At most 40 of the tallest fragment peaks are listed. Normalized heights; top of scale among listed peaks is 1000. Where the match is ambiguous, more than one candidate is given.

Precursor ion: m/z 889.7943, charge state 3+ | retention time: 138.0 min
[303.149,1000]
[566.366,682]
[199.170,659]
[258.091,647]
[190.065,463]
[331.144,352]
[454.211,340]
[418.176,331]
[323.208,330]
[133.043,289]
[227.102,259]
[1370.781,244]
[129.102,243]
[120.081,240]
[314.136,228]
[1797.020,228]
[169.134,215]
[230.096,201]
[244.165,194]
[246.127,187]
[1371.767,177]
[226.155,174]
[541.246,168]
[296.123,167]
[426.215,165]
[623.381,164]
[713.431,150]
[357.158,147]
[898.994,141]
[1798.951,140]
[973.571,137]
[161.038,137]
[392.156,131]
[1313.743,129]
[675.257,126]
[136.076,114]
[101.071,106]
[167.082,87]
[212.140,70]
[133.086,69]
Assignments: 244.165 y2 +PK, 566.366 y5 +PPK, 713.431 y6 +F, 973.571 y8 +FI, 1313.743 y12, 1370.781 y13 +G, 1797.020 y17, 898.994 y17++, 331.144 b2 +[+57.0215]-C[+57.0215]I, 418.176 b3 +S, 675.257 b5 +PC[+57.0215], 129.102 y1-H2O, 226.155 y2-H2O, 190.065 a1, 303.149 a2, 227.102 internal PE, 230.096 internal PC[+57.0215]-CO, 258.091 internal PC[+57.0215], 296.123 internal PES-H2O, 314.136 internal PES, 323.208 internal PPK, 357.158 internal C[+57.0215]PV, 454.211 internal PC[+57.0215]PV, 120.081 immonium F, 133.043 immonium C(cam)
Sequence: [+57.0215]-C[+57.0215]ISPC[+57.0215]PVPESLGGPSVFIFPPKPK
Confidence in the match: 35%

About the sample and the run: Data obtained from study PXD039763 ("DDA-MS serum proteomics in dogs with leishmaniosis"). organism=Canis lupus familiaris. The sample: material: serum; extract: SCX elution 100 mM NH4HCO3. Peptides were produced with trypsin as the protease. Acquisition instrument: Q Exactive.